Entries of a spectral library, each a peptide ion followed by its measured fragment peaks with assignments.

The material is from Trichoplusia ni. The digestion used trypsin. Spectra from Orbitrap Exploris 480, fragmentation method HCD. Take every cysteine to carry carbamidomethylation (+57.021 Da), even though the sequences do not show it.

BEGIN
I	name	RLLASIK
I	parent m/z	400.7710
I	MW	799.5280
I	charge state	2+
              peak               Mass  RelativeIntensity         assignment
---------------------------------------------------------------------------
                 1            120.082                 16
                 2            129.103                481             y1-H2O
                 3            130.087                627             y1-NH3
                 4            147.114                699                 y1
                 5            155.119                 10
                 6            157.110                 35
                 7            173.129                 30
                 8            183.150                 11
                 9            201.125                 11          y4-NH3 2+
                10            211.146                 20
                11            225.173                 11
                12            242.188                 15             y2-H2O
                13            248.176                 19
                14            253.168                 16             b2-NH3
                15            257.181                 18
                16            260.199                 75                 y2
                17            261.157                 18
                18            262.173                 17          b5-H2O 2+
                19            270.194                 18                 b2
                20            270.685                 26
                21            271.178                 22              b5 2+
                22            304.717                 20
                23            313.723                 12
                24            324.230                 12
                25            347.231                 25                 y3
                26            355.285                 12                 a3
                27            366.251                 10             b3-NH3
                28            371.250                 13
                29            383.280                 63                 b3
                30            385.769                 11
                31            391.768                 68   precursor-H2O 2+
                32            392.261                 59   precursor-NH3 2+
                33            418.269                 27                 y4
                34            426.322                 46                 a4
                35            437.290                 15             b4-NH3
                36            454.316                209                 b4
                37            471.342                 11
                38            495.344                 12
                39            496.325                 26
                40            506.312                 22
                41            511.339                 52
                42            513.354                178                 a5
                43            523.338                249             b5-H2O
                44            524.329                 67
                45            531.352                 13                 y5
                46            540.364                 13
                47            541.349                999                 b5
                48            596.428                 43
                49            608.429                 58
                50            609.414                 40
                51            624.423                 34
                52            626.439                866                 a6
                53            636.423                 30             b6-H2O
                54            637.414                 17
                55            644.437                 15                 y6
                56            654.434                363                 b6
                57            671.461                 67
                58            672.449                 53
                59            741.491                 13
END
Match probability: 99%

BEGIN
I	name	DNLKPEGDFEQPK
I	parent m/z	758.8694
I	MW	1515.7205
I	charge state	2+
              peak               Mass  RelativeIntensity         assignment
---------------------------------------------------------------------------
                 1            129.103                568             y1-H2O
                 2            137.614                 40
                 3            140.215                 41
                 4            142.477                 36
                 5            144.076                 36
                 6            147.114                 59                 y1
                 7            168.436                 39
                 8            210.026                 46
                 9            230.079                831                 b2
                10            242.189                134            int(LK)
                11            244.167                231                 y2
                12            277.811                 49
                13            315.171                 42                 a3
                14            343.165                127                 b3
                15            344.393                 49
                16            355.201                 51             y3-NH3
                17            399.154                 67          int(PEGD)
                18            436.226                 46
                19            454.234                 43             b4-NH3
                20            523.745                 98              y9 2+
                21            546.222                 65         int(PEGDF)
                22            587.798                 93             y10 2+
                23            629.263                 42
                24            648.339                 75                 y5
                25            675.266                 75        int(PEGDFE)
                26            675.802                 41
                27            692.292                 54
                28            785.318                 62
                29            803.324                192
                30            821.392                 47
                31            931.429                 57             y8-H2O
                32            949.429                 48                 y8
                33           1028.482                 52             y9-H2O
                34           1029.469                 46             y9-NH3
                35           1046.487                999                 y9
                36           1128.502                 50            b10-NH3
END
Match probability: 99%